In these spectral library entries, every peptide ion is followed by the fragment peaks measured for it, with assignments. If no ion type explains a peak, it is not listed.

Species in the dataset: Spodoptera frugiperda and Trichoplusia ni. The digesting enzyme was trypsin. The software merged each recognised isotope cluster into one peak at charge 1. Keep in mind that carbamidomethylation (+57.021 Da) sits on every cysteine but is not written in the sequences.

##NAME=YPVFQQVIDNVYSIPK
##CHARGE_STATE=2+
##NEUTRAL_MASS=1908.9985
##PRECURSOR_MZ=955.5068
120.081 26.1 = imm F
129.102 31.7 = y1-H2O
130.086 13.9 = y1-NH3
136.076 48.9 = imm Y
147.113 29.4 = y1
169.133 17.3 = int. PV-CO
197.128 19.1 = int. PV
226.155 22.7 = y2-H2O
233.128 25.7 = a2
244.166 100.0 = y2
251.102 16.8 = int. YS
261.124 42.2 = b2
276.133 10.1 = int. FQ
343.160 7.5 = int. IDN
344.197 13.1 = int. PVF
360.193 14.2 = b3
472.258 11.5 = int. PVFQ
503.261 7.5 = int. VFQQ
507.259 7.9 = b4
600.313 9.4 = int. PVFQQ
607.343 9.9 = y5
763.378 10.5 = b6
862.445 16.9 = b7
1090.550 10.5 = b9
1204.599 12.1 = b10
1303.667 10.8 = b11
Certainty: fairly high

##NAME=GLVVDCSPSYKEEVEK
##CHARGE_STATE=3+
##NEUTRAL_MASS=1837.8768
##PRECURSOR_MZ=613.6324
129.102 34.5 = y1-H2O
130.086 16.8 = y1-NH3
133.043 14.4 = imm C(cam)
136.075 48.4 = imm Y
143.118 100.0 = a2
147.113 25.5 = y1
171.113 51.9 = b2
171.149 34.4 = int. VV-CO
199.144 10.9 = int. VV
215.102 10.1 = int. VD
248.069 8.5 = int. CS
258.144 15.5 = y2-H2O
270.180 23.9 = b3
276.064 12.5 = int. DC
276.154 11.2 = y2
375.132 7.5 = int. VDC
633.311 8.1 = y5
761.404 7.6 = y6
924.466 7.3 = y7
1011.498 10.8 = y8
1108.550 62.8 = y9
1195.582 25.0 = y10
1355.610 17.4 = y11
1470.640 26.2 = y12
1569.704 11.7 = y13
Certainty: high